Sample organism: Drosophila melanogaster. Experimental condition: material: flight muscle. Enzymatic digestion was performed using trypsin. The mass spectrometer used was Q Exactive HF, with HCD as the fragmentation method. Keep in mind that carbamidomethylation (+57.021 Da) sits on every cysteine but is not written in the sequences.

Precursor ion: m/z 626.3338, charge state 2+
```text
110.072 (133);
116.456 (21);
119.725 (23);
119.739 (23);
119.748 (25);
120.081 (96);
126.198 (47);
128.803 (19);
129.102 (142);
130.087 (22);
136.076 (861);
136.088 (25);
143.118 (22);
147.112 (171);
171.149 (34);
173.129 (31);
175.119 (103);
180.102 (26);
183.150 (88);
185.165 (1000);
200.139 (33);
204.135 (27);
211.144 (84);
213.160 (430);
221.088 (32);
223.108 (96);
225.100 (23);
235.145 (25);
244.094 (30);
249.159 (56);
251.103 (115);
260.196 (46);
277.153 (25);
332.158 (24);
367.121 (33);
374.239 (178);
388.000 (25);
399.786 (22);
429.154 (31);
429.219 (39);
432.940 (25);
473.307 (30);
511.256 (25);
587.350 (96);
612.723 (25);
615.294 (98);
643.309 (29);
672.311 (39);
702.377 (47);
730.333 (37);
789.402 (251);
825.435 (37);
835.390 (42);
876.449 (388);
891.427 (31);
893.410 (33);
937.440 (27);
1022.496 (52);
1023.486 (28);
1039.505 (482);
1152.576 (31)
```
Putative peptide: VLYSSDNVNIK, 99%
PTMs: none; Elemental formula: C55H90N14O19; Calculated monoisotopic mass: 1250.6507 Da; Mass error: +1.9 ppm; Backbone bonds with an ion: 10 of 10; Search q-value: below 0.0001; Neutral mass: 1250.653 Da
Annotated peaks:
```text
110.072 (133) n/a;
116.456 (21) n/a;
119.725 (23) n/a;
119.739 (23) n/a;
119.748 (25) n/a;
120.081 (96) n/a;
126.198 (47) n/a;
128.803 (19) n/a;
129.102 (142) y1-H2O;
130.087 (22) y1-NH3;
136.076 (861) Imm-Y;
136.088 (25) n/a;
143.118 (22) n/a;
147.112 (171) y1;
171.149 (34) n/a;
173.129 (31) n/a;
175.119 (103) n/a;
180.102 (26) n/a;
183.150 (88) n/a;
185.165 (1000) a2;
200.139 (33) n/a;
204.135 (27) n/a;
211.144 (84) n/a;
213.160 (430) b2;
221.088 (32) n/a;
223.108 (96) int. YS-CO;
225.100 (23) n/a;
235.145 (25) n/a;
244.094 (30) n/a;
249.159 (56) int. LY-CO;
251.103 (115) int. YS;
260.196 (46) y2;
277.153 (25) int. LY;
332.158 (24) n/a;
367.121 (33) n/a;
374.239 (178) y3;
388.000 (25) n/a;
399.786 (22) n/a;
429.154 (31) n/a;
429.219 (39) n/a;
432.940 (25) n/a;
473.307 (30) y4;
511.256 (25) y9-H2O++;
587.350 (96) y5;
612.723 (25) n/a;
615.294 (98) n/a;
643.309 (29) n/a;
672.311 (39) n/a;
702.377 (47) y6;
730.333 (37) n/a;
789.402 (251) y7;
825.435 (37) n/a;
835.390 (42) n/a;
876.449 (388) y8;
891.427 (31) n/a;
893.410 (33) n/a;
937.440 (27) n/a;
1022.496 (52) n/a;
1023.486 (28) n/a;
1039.505 (482) y9;
1152.576 (31) y10
```